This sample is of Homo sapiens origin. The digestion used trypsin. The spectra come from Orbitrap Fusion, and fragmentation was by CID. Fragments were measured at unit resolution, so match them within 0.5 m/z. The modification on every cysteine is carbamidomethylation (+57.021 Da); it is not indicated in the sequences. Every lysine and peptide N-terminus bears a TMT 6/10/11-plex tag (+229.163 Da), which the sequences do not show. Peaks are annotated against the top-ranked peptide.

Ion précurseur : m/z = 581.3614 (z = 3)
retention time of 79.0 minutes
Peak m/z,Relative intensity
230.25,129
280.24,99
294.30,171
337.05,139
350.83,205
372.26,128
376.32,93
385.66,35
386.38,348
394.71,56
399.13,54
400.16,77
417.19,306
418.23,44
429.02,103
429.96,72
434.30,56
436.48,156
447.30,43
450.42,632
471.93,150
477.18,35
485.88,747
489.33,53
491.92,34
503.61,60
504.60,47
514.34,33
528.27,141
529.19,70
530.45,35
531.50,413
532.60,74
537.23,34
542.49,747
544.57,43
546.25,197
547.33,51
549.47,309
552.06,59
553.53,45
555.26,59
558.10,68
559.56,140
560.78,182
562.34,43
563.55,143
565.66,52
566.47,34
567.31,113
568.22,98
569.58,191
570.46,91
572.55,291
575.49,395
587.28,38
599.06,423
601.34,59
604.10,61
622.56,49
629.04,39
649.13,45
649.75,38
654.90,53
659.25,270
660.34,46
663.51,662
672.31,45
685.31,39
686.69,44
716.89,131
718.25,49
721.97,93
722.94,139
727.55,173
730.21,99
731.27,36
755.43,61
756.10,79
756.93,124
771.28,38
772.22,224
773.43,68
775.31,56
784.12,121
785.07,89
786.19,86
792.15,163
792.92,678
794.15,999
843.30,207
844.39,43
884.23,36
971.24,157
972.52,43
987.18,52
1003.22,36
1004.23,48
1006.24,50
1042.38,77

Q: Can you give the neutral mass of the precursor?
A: 1741.062 Da, the result of (m/z minus 1.00728) times 3.

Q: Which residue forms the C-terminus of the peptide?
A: It is arginine (R).

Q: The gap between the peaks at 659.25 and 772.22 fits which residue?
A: The step is 112.97; leucine or isoleucine (L/I) has residue mass 113.08 and matches it.

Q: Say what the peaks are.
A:
417.19 → y(4)
546.25 → y(5) +E
659.25 → y(6) +L
772.22 → y(7) +L
843.30 → y(8) +A
971.24 → y(9) +Q
1042.38 → y(10) +A
587.28 → b(1) +K
294.30 → b(1)^2
350.83 → b(2)^2 +L
450.42 → b(4)^2 +AQ
542.49 → b(6)^2 +AL
599.06 → b(7)^2 +L
663.51 → b(8)^2 +E
727.55 → b(9)^2 +Q
386.38 → b(3)^2 or y(7)^2
485.88 → b(5)^2 or y(9)^2
575.49 → prec-H2O^3
418.23 → y(4)+i
547.33 → y(5)+i
660.34 → y(6)+i
844.39 → y(8)+i

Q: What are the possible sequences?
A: KLAQALLEQGGR
Confidence in the match: near certain, 99%
Also possible: none

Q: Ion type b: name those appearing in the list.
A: b1, b2, b4, b6, b7, b8 and b9.

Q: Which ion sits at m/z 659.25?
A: The peak at m/z 659.25 comes from y(6), that is, the last 6 residues (LEQGGR), charge 1+.